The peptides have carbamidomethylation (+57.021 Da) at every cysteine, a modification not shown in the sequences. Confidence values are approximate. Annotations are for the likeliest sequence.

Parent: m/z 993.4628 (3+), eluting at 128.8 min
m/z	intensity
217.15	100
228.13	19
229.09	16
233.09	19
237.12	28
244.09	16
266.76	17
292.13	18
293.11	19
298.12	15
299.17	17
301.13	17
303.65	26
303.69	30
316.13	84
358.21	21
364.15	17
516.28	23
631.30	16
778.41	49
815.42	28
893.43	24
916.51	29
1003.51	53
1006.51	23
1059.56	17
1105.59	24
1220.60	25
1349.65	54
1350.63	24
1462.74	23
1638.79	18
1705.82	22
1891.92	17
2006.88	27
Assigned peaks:
* 778.41 = y6
* 893.43 = y7
* 1006.51 = y8
* 1105.59 = y9
* 1220.60 = y10
* 1349.65 = y11
* 1462.74 = y12
* 1705.82 = y14
* 1891.92 = y15
* 233.09 = b2
* 316.13 = b3-H2O
* 364.15 = int. YEA
Rank 1: MTTYYEAINWNEIEDVIDKSTWEK (confidence 0.90)
Modifications: none; Formula: C134H196N30O45S; Calculated mass: 2977.3692 Da; Explained intensity: 39%; Bonds covered: 10 of 23; Organism: Streptococcus mutans; Residues the ladder does not order: M1-T2, T3-N9, N11-E12, K19-K24

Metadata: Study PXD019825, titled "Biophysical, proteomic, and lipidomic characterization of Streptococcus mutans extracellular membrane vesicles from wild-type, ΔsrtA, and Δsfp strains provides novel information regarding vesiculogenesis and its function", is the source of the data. This sample is of Streptococcus mutans serotype C origin. Sample details: material: cytoplasmic membrane; medium: Terleckyj defined medium; genotype: wild type. Digestion was done with trypsin. Measurements were performed with Q Exactive HF as the instrument.